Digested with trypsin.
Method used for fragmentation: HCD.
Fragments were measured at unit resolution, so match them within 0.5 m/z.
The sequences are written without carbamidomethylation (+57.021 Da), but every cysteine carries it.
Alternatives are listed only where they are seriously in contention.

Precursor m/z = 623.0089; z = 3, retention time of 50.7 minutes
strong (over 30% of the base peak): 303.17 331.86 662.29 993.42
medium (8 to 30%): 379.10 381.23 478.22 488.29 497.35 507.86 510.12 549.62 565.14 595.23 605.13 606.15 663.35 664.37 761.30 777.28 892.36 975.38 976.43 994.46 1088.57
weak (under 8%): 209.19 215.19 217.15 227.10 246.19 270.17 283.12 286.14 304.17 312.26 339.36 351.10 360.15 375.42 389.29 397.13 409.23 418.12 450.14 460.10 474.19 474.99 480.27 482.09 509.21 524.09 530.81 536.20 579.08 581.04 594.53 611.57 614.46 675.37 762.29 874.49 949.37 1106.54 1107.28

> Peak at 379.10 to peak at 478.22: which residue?
The spacing of 99.12 matches valine (V), whose residue mass is 99.07.

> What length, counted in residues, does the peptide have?
Its length is 17 residues.

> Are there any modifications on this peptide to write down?
No.

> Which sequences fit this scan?
GLAHVADLDTIVPFDKR
Probability correct: 99%

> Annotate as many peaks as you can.
y4^2 283.12 | y2-NH3 286.14 | y2 303.17 | y5^2 331.86 | a4 351.10 | b4 379.10 | y6^2 381.23 | b8^2 389.29 | y3 418.12 | b5 478.22 | y8^2 or b10-H2O^2 488.29 | b10^2 497.35 | y4 565.14 | y5 662.29 | y5 M+1 663.35 | y6 761.30 | y6 M+1 762.29 | b8 777.28 | y7 874.49 | b9 892.36 | b10-H2O or y8 975.38 | b10 993.42 | b10 M+1 994.46 | b11-H2O 1088.57 | b11 1106.54

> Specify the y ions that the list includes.
y2, y3, y4, y5, y6 and y7.

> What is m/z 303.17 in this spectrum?
The m/z 303.17 peak is y2, meaning the last 2 residues (KR), charge 1+.